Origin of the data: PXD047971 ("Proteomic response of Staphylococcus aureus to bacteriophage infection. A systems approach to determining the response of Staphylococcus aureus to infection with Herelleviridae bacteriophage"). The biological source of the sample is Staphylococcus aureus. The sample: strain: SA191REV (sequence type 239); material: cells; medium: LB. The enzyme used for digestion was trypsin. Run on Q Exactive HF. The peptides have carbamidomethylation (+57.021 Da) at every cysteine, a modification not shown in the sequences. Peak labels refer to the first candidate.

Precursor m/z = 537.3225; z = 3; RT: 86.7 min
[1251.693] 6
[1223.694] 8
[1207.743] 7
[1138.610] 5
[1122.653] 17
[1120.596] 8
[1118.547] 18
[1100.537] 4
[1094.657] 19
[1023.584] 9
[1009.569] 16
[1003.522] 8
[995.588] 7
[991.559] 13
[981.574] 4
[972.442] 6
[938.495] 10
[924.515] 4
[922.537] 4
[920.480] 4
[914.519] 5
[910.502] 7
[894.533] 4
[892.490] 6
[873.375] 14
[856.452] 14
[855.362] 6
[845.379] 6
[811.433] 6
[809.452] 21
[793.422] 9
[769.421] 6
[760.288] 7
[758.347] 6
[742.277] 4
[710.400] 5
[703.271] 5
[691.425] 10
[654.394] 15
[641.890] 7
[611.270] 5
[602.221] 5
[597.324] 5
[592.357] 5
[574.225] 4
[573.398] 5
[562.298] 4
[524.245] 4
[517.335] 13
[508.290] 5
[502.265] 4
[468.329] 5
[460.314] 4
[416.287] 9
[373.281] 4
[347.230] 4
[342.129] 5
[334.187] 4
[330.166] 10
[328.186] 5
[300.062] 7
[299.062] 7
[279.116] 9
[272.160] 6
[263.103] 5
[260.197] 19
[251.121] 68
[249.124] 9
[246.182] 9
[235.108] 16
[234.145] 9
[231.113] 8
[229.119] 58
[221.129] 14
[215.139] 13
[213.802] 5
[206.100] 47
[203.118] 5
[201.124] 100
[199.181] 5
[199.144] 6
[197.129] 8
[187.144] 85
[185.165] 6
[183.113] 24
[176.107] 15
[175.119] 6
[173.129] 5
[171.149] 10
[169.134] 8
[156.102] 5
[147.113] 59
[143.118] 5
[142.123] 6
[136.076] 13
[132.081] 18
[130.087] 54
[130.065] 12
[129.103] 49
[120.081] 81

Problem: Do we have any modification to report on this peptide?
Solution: No, nothing to report.

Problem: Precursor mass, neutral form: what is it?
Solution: Mass (neutral) 1608.946 Da, computed as (m/z − 1.00728) × 3.

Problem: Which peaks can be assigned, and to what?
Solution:
y1	147.113
y2	260.197
y3	373.281
y3++	187.144
y4	460.314
y5	573.398
y8	914.519
y10++	592.357
y11++	641.890
y12++	691.425
b2	229.119
b3	328.186
b8	922.537
y1-H2O	129.103
y1-NH3	130.087
a2	201.124
int(PED)	342.129
int(VVIR)	468.329

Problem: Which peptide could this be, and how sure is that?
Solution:
  VEVVIRPEDISLIK (prob. 0.99)
Another precursor seems to contribute: MFTIDFSDHTGLVK, charge 3, m/z 537.60; its peaks: y2 246.182, b2 279.116, y4 416.287, y5 517.335, y6 654.394, y7 769.421, y8 856.452, y9 1003.522, y10 1118.547